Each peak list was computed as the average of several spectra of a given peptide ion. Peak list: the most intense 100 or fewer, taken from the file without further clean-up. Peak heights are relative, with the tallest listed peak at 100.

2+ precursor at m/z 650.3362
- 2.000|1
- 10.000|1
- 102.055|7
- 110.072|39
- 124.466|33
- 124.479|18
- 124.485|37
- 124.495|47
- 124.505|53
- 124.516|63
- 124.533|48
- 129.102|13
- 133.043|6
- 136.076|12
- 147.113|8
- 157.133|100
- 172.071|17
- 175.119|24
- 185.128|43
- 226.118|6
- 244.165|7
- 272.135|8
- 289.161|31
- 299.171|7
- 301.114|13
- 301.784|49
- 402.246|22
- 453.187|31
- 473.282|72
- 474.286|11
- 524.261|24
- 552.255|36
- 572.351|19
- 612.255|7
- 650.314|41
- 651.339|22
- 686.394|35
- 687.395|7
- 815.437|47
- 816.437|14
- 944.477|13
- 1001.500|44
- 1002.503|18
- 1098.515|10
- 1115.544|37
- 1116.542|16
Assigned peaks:
175.119 y1
289.161 y2
402.246 y3
473.282 y4
572.351 y5
686.394 y6
815.437 y7
944.477 y8
1001.500 y9
1115.544 y10
185.128 b2
299.171 b3
272.135 y2-NH3
1098.515 y10-NH3
157.133 a2
172.071 int(NG)
301.114 int(NGE)
102.055 E immonium
474.286 y4 iso1
687.395 y6 iso1
816.437 y7 iso1
1002.503 y9 iso1
1116.542 y10 iso1
ID: ALNGEENVAINR
Reliability: 99%
PTMs: none; Elemental formula: C53H90N18O20; Taxon: Escherichia coli; Residues the ladder does not order: A1-L2

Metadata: The sample was prepared from Escherichia coli. Frag. method: HCD.